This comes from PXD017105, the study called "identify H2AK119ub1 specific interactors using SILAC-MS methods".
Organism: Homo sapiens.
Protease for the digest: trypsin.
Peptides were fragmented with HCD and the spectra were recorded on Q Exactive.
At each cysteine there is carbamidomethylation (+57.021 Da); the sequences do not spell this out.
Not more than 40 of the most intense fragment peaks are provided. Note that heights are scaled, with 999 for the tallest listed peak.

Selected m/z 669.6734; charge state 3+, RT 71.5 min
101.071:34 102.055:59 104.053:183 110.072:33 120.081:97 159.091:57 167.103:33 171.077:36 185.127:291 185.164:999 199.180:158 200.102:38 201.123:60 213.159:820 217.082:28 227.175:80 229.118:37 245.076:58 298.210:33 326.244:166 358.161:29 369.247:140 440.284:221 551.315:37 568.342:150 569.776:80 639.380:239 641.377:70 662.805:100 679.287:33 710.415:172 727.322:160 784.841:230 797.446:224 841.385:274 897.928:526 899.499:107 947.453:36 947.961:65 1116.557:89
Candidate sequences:
1. IVILDEADSM[+31.9898]TSAAQAALR (prob. 0.40)
Precursor neutral mass: 2005.998 Da
Interpreted peaks:
* 185.164 = a2+
* 213.159 = b2+
* 897.928 = y17++
* 185.127 = int(AL)
* 841.385 = y16++
* 784.841 = y15++
* 104.053 = immonium M
* 326.244 = b3+
* 727.322 = y14++
* 199.180 = int(IL-CO)
* 662.805 = y13++
* 569.776 = y11++
* 227.175 = int(IL)
* 947.961 = y18++ 13C
* 201.123 = int(LD-CO)
* 102.055 = immonium E
* 245.076 = int(DE)
* 200.102 = int(AQ)
* 229.118 = int(LD)
* 947.453 = y18++
* 101.071 = immonium Q
* 358.161 = int(LDE)
* 217.082 = int(DE-CO)